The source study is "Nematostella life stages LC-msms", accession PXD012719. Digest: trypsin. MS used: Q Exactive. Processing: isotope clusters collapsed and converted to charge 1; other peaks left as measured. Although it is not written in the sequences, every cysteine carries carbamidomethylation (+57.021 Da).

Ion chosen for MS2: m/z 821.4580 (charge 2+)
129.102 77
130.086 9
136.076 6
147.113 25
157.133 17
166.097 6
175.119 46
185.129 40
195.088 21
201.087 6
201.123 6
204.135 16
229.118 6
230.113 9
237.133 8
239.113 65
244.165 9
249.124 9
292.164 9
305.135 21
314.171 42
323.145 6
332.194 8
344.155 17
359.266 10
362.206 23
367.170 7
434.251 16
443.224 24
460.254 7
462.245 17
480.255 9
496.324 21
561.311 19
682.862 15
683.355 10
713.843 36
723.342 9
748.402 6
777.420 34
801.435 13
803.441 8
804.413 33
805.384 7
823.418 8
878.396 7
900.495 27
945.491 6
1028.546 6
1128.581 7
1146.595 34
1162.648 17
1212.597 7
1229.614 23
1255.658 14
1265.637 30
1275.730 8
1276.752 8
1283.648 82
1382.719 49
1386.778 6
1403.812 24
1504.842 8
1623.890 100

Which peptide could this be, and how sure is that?
HTQIENVPNLHVIK
Estimated confidence: 99%

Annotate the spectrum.
129.102 [y1-H2O], 130.086 [y1-NH3], 147.113 [y1], 239.113 [b2], 359.266 [y3], 367.170 [b3], 462.245 [b4-H2O], 480.255 [b4], 496.324 [y4], 561.311 [int(PNLHV)], 682.862 [b12-H2O++], 683.355 [b12-NH3++], 723.342 [b6], 748.402 [b13++], 805.384 [b7-NH3], 1128.581 [b10-H2O], 1146.595 [b10], 1162.648 [y10], 1255.658 [a11], 1265.637 [b11-H2O], 1275.730 [y11], 1283.648 [b11], 1382.719 [b12], 1386.778 [y12-NH3], 1403.812 [y12], 1504.842 [y13]

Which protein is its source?
Plectin/eS10 N-terminal domain-containing protein (NEMVEDRAFT_v1g239161, A7RLM9), residues 32 to 45.

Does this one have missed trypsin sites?
Count: 0.

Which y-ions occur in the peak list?
y1, y3, y4, y10, y11, y12 and y13.